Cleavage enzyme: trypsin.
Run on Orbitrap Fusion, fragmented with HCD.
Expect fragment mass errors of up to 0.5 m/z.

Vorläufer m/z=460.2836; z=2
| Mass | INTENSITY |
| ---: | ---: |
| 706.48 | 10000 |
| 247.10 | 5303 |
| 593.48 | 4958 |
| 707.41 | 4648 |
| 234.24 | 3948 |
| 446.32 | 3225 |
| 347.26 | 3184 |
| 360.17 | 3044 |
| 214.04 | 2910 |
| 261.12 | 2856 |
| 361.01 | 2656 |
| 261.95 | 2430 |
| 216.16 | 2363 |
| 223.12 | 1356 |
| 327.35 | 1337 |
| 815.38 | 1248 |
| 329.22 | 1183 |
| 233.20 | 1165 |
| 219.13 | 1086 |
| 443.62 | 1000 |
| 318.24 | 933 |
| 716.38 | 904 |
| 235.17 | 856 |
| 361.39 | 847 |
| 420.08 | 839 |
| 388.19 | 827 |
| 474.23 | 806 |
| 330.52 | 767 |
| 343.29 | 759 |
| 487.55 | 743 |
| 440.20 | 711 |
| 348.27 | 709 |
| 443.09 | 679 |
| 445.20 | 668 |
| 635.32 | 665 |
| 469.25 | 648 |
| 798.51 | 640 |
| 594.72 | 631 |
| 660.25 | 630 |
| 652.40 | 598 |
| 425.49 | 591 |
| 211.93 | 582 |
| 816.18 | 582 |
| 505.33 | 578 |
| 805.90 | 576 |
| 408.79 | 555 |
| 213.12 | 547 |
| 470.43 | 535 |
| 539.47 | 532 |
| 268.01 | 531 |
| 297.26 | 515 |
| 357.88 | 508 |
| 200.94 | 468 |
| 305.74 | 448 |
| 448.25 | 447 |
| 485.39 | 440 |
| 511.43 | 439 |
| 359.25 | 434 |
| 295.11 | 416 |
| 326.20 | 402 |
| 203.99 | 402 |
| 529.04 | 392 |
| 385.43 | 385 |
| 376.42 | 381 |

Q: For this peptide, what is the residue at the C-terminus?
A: K, lysine.

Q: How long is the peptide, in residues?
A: Number of residues: 8.

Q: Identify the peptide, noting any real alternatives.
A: NVLFVISK
Match confidence: 99%
Could also be: -

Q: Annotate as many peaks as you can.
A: y2 (234.24) | y3 (347.26) | y4 (446.32) | y5 (593.48) | y6 (706.48) | b2 (214.04) | b3 (327.35) | b4 (474.23) | y2-H2O (216.16) | y3-H2O (329.22) | y6+i (707.41)

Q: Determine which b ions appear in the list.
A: b2, b3 and b4.

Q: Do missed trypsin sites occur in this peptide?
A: No missed sites.